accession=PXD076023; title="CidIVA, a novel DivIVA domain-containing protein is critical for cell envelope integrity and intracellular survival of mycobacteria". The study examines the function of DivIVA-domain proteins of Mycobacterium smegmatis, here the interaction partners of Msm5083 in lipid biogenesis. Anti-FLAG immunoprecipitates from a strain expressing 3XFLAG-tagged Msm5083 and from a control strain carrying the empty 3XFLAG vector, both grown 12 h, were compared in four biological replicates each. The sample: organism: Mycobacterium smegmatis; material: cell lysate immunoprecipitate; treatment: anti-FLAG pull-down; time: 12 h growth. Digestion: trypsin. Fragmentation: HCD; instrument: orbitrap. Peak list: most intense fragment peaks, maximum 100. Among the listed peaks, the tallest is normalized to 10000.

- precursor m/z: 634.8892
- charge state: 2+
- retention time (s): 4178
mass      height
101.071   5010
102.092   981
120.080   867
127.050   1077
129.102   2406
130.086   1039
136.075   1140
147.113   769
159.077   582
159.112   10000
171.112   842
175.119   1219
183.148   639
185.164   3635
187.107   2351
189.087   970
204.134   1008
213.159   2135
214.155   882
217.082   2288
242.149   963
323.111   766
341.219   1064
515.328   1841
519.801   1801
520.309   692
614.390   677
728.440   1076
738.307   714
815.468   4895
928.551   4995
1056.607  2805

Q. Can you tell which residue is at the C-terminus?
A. Arginine, i.e. R.

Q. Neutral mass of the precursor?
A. The neutral mass is 1267.764 Da, from (m/z − 1.00728) × 2.

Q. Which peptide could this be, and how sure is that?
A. VLQLSNVQIVR (confident)

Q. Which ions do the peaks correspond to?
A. 101.071 [imm(Q)], 175.119 [y1], 185.164 [a2], 213.159 [b2], 214.155 [LQ-CO internal], 242.149 [LQ internal], 341.219 [b3], 515.328 [y4], 519.801 [y9-H2O++], 614.390 [y5], 728.440 [y6], 815.468 [y7], 928.551 [y8], 1056.607 [y9]

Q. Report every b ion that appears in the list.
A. b2 and b3.

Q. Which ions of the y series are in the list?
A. y1, y4, y5, y6, y7, y8 and y9.

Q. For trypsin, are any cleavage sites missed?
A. Zero.